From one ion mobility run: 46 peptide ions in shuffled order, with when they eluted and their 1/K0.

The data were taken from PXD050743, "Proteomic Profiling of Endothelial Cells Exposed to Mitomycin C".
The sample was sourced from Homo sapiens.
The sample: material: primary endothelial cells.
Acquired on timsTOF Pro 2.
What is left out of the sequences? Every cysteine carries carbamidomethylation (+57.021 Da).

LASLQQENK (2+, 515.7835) RT 9.2 min; 1/K0 = 0.860
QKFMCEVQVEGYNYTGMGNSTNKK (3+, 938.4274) RT 28.1 min; 1/K0 = 1.104
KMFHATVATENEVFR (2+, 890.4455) RT 22.0 min; 1/K0 = 1.100
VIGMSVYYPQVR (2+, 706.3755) RT 37.5 min; 1/K0 = 1.027
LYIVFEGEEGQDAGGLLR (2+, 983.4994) RT 52.7 min; 1/K0 = 1.161
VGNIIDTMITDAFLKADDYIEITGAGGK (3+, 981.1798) RT 63.9 min; 1/K0 = 1.039
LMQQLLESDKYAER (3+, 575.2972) RT 28.2 min; 1/K0 = 0.871
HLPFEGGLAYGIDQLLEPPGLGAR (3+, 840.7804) RT 61.1 min; 1/K0 = 1.086
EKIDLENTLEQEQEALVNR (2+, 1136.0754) RT 44.9 min; 1/K0 = 1.257
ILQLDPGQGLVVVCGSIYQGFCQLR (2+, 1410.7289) RT 61.1 min; 1/K0 = 1.416
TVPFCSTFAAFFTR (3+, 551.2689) RT 60.5 min; 1/K0 = 0.827
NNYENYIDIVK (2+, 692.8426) RT 35.5 min; 1/K0 = 0.982
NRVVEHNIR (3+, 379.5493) RT 6.1 min; 1/K0 = 0.731
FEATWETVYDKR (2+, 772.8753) RT 28.4 min; 1/K0 = 1.056
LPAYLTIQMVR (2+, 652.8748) RT 48.0 min; 1/K0 = 0.957
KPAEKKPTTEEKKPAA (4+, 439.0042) RT 5.2 min; 1/K0 = 0.791
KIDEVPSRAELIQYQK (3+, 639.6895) RT 21.9 min; 1/K0 = 0.879
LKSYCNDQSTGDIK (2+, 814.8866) RT 9.0 min; 1/K0 = 1.036
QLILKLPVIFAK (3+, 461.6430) RT 56.4 min; 1/K0 = 0.824
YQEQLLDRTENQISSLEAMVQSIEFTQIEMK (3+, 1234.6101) RT 62.5 min; 1/K0 = 1.142
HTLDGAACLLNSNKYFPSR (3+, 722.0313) RT 35.7 min; 1/K0 = 1.003
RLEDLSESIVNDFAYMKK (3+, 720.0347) RT 50.7 min; 1/K0 = 0.974
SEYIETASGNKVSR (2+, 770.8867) RT 10.2 min; 1/K0 = 1.010
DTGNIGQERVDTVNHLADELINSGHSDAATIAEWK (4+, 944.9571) RT 53.9 min; 1/K0 = 1.044
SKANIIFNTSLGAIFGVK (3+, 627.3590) RT 57.9 min; 1/K0 = 0.901
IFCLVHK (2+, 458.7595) RT 20.1 min; 1/K0 = 0.806
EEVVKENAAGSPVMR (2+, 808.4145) RT 13.7 min; 1/K0 = 1.023
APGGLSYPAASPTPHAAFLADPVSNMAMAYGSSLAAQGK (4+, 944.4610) RT 56.3 min; 1/K0 = 1.109
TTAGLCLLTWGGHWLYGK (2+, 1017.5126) RT 58.9 min; 1/K0 = 1.287
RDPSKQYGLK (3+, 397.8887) RT 7.2 min; 1/K0 = 0.737
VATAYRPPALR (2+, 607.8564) RT 17.2 min; 1/K0 = 0.959
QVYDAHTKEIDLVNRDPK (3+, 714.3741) RT 16.9 min; 1/K0 = 0.964
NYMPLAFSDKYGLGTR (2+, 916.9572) RT 41.2 min; 1/K0 = 1.177
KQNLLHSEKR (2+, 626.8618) RT 5.6 min; 1/K0 = 0.938
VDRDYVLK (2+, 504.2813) RT 11.7 min; 1/K0 = 0.873
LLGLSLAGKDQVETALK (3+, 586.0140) RT 42.9 min; 1/K0 = 0.825
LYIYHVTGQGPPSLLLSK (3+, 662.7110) RT 46.1 min; 1/K0 = 0.852
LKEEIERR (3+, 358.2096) RT 6.6 min; 1/K0 = 0.690
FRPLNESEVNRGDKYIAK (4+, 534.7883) RT 16.4 min; 1/K0 = 0.830
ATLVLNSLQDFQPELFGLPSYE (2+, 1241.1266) RT 63.2 min; 1/K0 = 1.296
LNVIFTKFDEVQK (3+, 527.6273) RT 39.3 min; 1/K0 = 0.770
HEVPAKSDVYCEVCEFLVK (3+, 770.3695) RT 43.3 min; 1/K0 = 0.928
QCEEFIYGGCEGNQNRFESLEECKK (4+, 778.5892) RT 27.8 min; 1/K0 = 0.973
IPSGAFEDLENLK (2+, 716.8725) RT 42.0 min; 1/K0 = 1.007
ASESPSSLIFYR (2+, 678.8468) RT 37.3 min; 1/K0 = 0.973
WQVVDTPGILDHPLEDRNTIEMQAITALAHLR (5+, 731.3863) RT 60.2 min; 1/K0 = 0.999